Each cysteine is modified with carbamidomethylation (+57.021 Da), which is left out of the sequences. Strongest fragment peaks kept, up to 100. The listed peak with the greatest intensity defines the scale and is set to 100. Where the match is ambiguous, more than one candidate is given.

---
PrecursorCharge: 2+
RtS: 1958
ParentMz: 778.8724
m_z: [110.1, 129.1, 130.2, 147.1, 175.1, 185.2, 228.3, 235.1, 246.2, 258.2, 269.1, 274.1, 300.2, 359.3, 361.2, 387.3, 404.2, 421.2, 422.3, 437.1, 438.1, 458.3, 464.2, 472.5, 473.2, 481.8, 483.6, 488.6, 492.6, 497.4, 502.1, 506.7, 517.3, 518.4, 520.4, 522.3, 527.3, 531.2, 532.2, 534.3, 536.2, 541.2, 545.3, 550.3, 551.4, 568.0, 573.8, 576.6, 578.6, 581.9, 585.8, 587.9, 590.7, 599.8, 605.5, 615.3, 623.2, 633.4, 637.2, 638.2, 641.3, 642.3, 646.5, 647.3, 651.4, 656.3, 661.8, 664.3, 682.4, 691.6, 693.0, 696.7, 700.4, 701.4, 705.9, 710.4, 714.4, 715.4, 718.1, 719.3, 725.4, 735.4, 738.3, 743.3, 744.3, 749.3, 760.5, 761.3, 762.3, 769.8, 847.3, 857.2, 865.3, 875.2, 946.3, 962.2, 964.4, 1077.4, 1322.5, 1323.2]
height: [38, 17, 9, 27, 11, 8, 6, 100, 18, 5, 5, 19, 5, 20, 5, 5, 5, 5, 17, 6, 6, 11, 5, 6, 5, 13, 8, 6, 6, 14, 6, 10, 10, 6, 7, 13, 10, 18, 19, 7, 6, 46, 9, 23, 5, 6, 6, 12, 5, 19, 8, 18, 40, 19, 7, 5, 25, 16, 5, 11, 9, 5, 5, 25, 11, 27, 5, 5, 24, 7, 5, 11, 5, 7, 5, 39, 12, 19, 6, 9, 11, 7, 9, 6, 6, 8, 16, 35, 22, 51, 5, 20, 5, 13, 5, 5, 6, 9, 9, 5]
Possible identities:
  HPGNCGHDHSVLVK: 99%
Modifications: only the fixed ones
Calculated mass: 1555.7314 Da
Bonds covered: 10 of 13
Neutral mass: 1555.730 Da
Order taken from the database: N4-G6, H7-D8
Ion assignments: b2 235.1, parent-18^2 769.8, b10-18^2 541.2, b11-18^2 590.7, y13^2 710.4, b12^2 656.3, y1 147.1, b6 623.2, y6 682.4, b10^2 550.3, y3 359.3, b8-18 857.2, b11^2 599.8, b3-18 274.1, y2 246.2, y1-18 129.1, y11^2 633.4, b8 875.2, y4 458.3, y5-18 527.3, b9^2 506.7, y12 1322.5, y5 545.3, b7-17 743.3, a8 847.3, y12^2 661.8

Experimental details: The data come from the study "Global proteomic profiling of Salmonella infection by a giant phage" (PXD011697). The material is from Salmonella phage SPN3US. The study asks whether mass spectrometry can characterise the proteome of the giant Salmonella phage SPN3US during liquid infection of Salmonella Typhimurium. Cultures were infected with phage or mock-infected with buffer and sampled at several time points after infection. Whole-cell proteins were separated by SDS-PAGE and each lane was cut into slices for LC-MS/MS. Recorded for this sample: material: cells; medium: M9CA medium with glucose. Digestion protease: trypsin. Mass spectrometer used: Orbitrap Fusion Lumos. Fragment m/z values are accurate only to about 0.5.